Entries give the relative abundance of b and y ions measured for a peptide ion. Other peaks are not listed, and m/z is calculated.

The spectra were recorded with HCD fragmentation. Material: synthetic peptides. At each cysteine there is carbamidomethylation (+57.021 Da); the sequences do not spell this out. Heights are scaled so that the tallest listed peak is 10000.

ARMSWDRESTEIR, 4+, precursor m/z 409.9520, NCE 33
175.119:7500 [y1];
228.146:4199 [b2];
259.650:200 [y4++];
288.203:10000 [y2];
316.652:200 [b5++];
359.186:1600 [b3];
367.688:200 [y6++];
417.246:3799 [y3];
445.738:2400 [y7++];
446.218:3799 [b4];
452.216:1300 [b7++];
503.252:6099 [y8++];
516.738:1500 [b8++];
518.293:800 [y4];
522.588:700 [y12+++];
560.254:1600 [b9++];
596.291:2000 [y9++];
605.325:800 [y5];
610.777:500 [b10++];
632.297:200 [b5];
639.807:1000 [y10++];
675.299:300 [b11++];
734.368:600 [y6];
747.324:800 [b6]

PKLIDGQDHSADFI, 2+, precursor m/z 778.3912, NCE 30
226.155:8501 [b2];
279.170:1899 [y2];
339.239:5801 [b3];
452.323:3201 [b4];
546.278:1200 [b10++];
567.350:2300 [b5];
581.796:1400 [b11++];
639.310:10000 [b12++];
689.325:1300 [y6];
712.844:5601 [b13++];
729.865:1500 [y13++];
867.457:1200 [b8];
989.432:3101 [y9];
1104.459:4399 [y10];
1217.543:3701 [y11];
1277.612:1300 [b12];
1330.627:3701 [y12]

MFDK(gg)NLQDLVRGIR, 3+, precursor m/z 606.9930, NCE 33
175.119:1000 [y1];
279.116:800 [b2];
345.224:200 [y3];
357.243:1200 [y6++];
394.143:300 [b3];
414.756:500 [y7++];
478.785:1000 [y8++];
535.327:2100 [y9++];
592.349:5601 [y10++];
713.418:4399 [y11++];
770.931:10000 [y12++];
844.466:4700 [y13++]

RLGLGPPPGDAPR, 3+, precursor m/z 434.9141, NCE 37
175.119:600 [y1];
272.172:400 [y2];
306.659:300 [y6++];
327.214:400 [b3];
343.209:2000 [y3];
355.185:200 [y7++];
440.298:500 [b4];
458.236:100 [y4];
497.319:10000 [b5];
515.257:600 [y5];
594.372:200 [b6];
612.310:3401 [y6];
709.363:1200 [y7]

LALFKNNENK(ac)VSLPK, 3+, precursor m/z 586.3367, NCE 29
147.113:1400 [y1];
185.128:5801 [b2];
244.166:6802 [y2];
298.213:700 [b3];
357.250:700 [y3];
444.282:2500 [y4];
445.281:600 [b4];
543.350:2100 [y5];
607.830:900 [b10++];
656.865:4399 [y11++];
657.364:1100 [b11++];
713.456:1200 [y6];
730.399:7100 [y12++];
786.941:10000 [y13++];
801.462:200 [b7];
822.459:6699 [y14++];
827.499:1700 [y7];
930.504:500 [b8];
956.541:700 [y8];
1070.584:600 [y9];
1184.627:1899 [y10];
1312.722:700 [y11]

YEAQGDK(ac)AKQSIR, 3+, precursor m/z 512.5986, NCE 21
293.113:2700 [b2];
364.150:400 [b3];
436.769:100 [y7++];
492.209:200 [b4];
522.793:1500 [y9++];
586.823:1100 [y10++];
622.341:10000 [y11++];
686.863:1600 [y12++]

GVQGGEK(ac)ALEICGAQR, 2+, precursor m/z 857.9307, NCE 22
157.097:700 [b2];
175.119:1200 [y1];
285.156:2000 [b3];
303.178:1600 [y2];
342.177:900 [b4];
374.215:600 [y3];
399.199:500 [b5];
431.236:3401 [y4];
528.241:1500 [b6];
591.267:8198 [y5];
594.314:200 [y10++];
658.835:200 [y11++];
687.346:300 [y12++];
698.347:3201 [b7];
704.351:5801 [y6];
706.846:200 [b14++];
715.856:1700 [y13++];
769.384:3401 [b8];
770.875:1801 [b15++];
779.886:10000 [y14++];
829.420:200 [y15++];
833.393:8101 [y7];
882.468:4299 [b9];
946.477:5801 [y8];
1011.511:3301 [b10];
1017.515:6099 [y9];
1124.595:3401 [b11];
1187.620:3201 [y10];
1284.625:1200 [b12];
1316.663:800 [y11];
1341.647:200 [b13];
1373.684:1200 [y12];
1412.684:800 [b14];
1430.706:3501 [y13];
1540.742:600 [b15]

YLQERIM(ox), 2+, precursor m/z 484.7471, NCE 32
166.053:500 [y1];
277.155:1000 [b2];
279.137:200 [y2];
346.673:200 [y5++];
403.215:200 [y6++];
405.213:200 [b3];
435.238:700 [y3];
564.281:3101 [y4];
690.357:400 [b5];
692.340:10000 [y5];
805.424:2100 [y6]

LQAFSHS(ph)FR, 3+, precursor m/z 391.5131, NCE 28
175.119:3701 [y1];
242.150:4399 [b2];
313.626:5400 [y4++];
322.187:8301 [y2];
357.142:10000 [y5++];
430.676:5000 [y6++];
466.195:8701 [y7++];
489.186:2900 [y3];
530.224:600 [y8++];
626.245:1100 [y4];
713.277:4900 [y5];
860.345:1200 [y6]